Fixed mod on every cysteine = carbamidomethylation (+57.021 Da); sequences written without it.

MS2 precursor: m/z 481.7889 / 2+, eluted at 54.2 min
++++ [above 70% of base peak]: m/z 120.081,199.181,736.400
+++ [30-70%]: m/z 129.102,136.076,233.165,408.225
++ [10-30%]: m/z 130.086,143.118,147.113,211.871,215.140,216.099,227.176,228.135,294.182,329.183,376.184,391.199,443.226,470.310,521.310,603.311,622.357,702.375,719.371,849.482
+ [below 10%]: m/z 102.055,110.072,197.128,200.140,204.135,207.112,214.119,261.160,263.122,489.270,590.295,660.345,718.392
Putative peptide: IINTLNFK (0.95)
Modifications: none | Chemical formula: C45H75N11O12 | Mass error: +3.7 ppm | Matched intensity: 72% | Bond coverage: 7 of 7 | Precursor neutral mass: 961.563 Da
Fragment assignments: 120.081 immonium F; 129.102 y1-H2O; 130.086 y1-NH3; 147.113 y1; 197.128 int. TL-H2O; 199.181 a2; 200.140 int. IN-CO; 215.140 int. TL; 216.099 int. NT; 227.176 b2; 228.135 int. IN; 261.160 y4 2+; 294.182 y2; 329.183 int. INT; 391.199 y3-NH3; 408.225 y3; 443.226 int. NTLN; 521.310 y4; 622.357 y5; 718.392 y6-H2O; 719.371 y6-NH3; 736.400 y6; 849.482 y7

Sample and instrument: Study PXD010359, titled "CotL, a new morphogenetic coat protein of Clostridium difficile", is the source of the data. Organism of origin: Clostridioides difficile 630. Recorded for this sample: strain: 630; material: spores; extract: total spore proteins, urea 8 M. Proteins were cut into peptides with trypsin. The spectra come from Q Exactive HF, and fragmentation was by HCD.